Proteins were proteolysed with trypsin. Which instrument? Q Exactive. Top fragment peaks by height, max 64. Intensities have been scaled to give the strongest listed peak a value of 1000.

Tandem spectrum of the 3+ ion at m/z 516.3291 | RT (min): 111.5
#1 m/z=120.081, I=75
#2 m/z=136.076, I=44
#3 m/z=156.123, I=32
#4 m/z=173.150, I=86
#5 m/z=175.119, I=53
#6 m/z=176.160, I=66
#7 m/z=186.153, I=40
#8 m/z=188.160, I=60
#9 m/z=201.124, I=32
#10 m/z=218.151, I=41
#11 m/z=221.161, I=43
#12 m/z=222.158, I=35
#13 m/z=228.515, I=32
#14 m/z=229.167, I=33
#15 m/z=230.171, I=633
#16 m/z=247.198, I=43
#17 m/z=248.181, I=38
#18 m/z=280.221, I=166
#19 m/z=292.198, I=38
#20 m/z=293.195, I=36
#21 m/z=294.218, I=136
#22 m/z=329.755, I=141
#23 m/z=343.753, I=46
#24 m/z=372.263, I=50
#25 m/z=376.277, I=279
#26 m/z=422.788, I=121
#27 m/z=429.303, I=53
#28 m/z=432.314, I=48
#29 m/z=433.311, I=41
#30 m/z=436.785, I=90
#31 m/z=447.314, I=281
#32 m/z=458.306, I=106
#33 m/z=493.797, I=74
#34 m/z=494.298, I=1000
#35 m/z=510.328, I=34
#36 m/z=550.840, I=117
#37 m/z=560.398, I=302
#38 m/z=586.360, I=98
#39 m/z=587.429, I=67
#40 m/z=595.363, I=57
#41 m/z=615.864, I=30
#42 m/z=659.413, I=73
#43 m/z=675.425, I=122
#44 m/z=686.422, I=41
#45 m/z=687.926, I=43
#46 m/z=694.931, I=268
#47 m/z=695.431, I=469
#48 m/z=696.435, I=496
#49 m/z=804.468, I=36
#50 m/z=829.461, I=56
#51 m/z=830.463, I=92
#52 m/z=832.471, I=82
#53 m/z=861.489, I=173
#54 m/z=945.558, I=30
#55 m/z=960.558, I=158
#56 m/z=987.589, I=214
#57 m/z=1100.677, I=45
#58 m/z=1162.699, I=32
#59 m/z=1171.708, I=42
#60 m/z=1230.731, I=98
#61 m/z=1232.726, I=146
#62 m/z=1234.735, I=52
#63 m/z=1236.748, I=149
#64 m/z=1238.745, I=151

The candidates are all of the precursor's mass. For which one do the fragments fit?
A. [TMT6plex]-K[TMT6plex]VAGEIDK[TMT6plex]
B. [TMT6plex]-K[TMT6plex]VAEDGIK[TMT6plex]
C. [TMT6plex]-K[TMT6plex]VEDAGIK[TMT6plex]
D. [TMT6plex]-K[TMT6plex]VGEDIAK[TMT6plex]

Answer: D

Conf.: 99%
What each peak is:
494.30: b5^2+
230.17: cleaved tag
560.40: y3
447.31: y2
376.28: y1
987.59: b5
861.49: y6
960.56: y7
294.22: b1^2+
675.43: y4
550.84: b6^2+
586.36: b7^2+
436.79: b4^2+
587.43: b1
429.30: y2-H2O
372.26: b3^2+
343.75: b2^2+
1100.68: b6
1171.71: b7
804.47: y5
510.33: p-H2O^3+